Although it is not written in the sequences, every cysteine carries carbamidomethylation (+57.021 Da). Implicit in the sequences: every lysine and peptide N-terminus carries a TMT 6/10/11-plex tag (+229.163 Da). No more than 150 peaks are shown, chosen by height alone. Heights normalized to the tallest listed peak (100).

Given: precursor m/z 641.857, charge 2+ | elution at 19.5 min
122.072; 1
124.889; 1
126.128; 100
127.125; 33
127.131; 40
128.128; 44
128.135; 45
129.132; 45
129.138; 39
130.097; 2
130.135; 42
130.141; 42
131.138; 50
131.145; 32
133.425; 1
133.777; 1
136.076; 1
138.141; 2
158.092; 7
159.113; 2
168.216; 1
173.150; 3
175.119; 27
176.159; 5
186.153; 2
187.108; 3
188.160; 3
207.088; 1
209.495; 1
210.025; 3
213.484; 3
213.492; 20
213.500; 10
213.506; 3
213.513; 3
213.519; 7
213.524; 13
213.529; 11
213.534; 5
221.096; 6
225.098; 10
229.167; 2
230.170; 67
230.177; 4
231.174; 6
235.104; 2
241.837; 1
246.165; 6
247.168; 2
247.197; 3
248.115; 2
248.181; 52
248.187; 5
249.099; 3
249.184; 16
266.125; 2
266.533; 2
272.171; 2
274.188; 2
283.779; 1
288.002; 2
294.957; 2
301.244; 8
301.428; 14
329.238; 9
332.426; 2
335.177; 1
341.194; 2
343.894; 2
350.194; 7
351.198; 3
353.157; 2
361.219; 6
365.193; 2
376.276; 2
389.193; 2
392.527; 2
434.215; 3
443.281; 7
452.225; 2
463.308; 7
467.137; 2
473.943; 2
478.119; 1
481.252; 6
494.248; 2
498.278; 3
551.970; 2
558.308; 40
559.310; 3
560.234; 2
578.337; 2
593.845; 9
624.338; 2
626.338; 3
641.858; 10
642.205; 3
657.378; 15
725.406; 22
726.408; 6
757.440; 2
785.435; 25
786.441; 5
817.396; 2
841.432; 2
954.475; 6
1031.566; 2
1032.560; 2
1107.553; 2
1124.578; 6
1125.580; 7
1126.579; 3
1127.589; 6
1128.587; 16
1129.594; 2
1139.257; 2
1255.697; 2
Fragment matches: 175.119 is y1, 274.188 is y2, 361.219 is y3, 498.278 is y4, 626.338 is y5, 725.406 is y6, 954.475 is y8, 329.238 is b1, 443.281 is b2, 558.308 is b3, 657.378 is b4, 785.435 is b5, 158.092 is y1-NH3, 481.252 is y4-NH3, 301.244 is a1, 757.440 is a5, 641.858 is p++, 353.157 is internal QHS, 365.193 is internal VQH, 452.225 is internal VQHS, 230.170 is tag ion, 126.128 is tag reporter, 127.125 is tag reporter, 127.131 is tag reporter, 128.128 is tag reporter, 128.135 is tag reporter, 129.132 is tag reporter, 129.138 is tag reporter, 130.135 is tag reporter, 130.141 is tag reporter, 131.138 is tag reporter, 131.145 is tag reporter, 231.174 is tag ion iso1, 559.310 is b3 iso1, 726.408 is y6 iso1, 786.441 is b5 iso1
Best candidate: VNDVQHSVR (confidence 0.99)
Monoisotopic mass: 1281.6992 Da; Bonds covered: 8 of 8; Source protein: Jouberin (Ahi1, E9QP54); Position in protein: 627-635; Protein's organism: Mus musculus; Observed mass: 1281.699 Da

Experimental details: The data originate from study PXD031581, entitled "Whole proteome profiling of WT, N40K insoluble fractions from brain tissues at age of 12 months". Source organism: Mus musculus. Recorded for this sample: run type: fraction series; material: hippocampus; time: 12 months of age; extract: RIPA-insoluble fraction (8 M urea, 2% SDS); tmt mix: wild type and N40K transgenic; fraction: 30. The enzyme used for digestion was trypsin. Data were collected with HCD fragmentation on Q Exactive HF.